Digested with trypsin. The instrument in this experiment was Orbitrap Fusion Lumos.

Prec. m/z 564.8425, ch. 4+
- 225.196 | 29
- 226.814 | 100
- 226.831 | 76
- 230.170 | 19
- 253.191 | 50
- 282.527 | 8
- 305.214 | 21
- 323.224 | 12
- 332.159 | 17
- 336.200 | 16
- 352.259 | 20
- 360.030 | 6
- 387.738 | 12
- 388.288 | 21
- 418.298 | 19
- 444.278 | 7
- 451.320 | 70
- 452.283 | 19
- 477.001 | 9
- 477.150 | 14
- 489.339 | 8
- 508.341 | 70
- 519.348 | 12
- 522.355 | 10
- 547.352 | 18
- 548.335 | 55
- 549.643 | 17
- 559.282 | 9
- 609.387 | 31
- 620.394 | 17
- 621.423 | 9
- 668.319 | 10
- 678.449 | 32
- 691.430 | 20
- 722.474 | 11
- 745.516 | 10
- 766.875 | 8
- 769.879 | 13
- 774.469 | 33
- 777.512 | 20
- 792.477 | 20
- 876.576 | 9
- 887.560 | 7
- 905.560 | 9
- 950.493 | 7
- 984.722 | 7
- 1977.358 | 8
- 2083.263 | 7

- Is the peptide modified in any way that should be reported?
  Yes, the peptide bears a TMTpro tag on the N-terminus and a TMTpro tag on K16.

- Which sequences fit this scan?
  1. [TMTpro]-TLTATLPAYLNALTGK[TMTpro] (almost certain)

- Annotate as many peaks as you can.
  y1 (451.320); y2 (508.341); y3 (609.387); y4 (722.474); b2 (519.348); b3 (620.394); b4 (691.430); b5 (792.477); b6 (905.560); b5-H2O (774.469); b6-H2O (887.560); internal PAY (332.159); whole tag (305.214)

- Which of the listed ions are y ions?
  y1, y2, y3 and y4.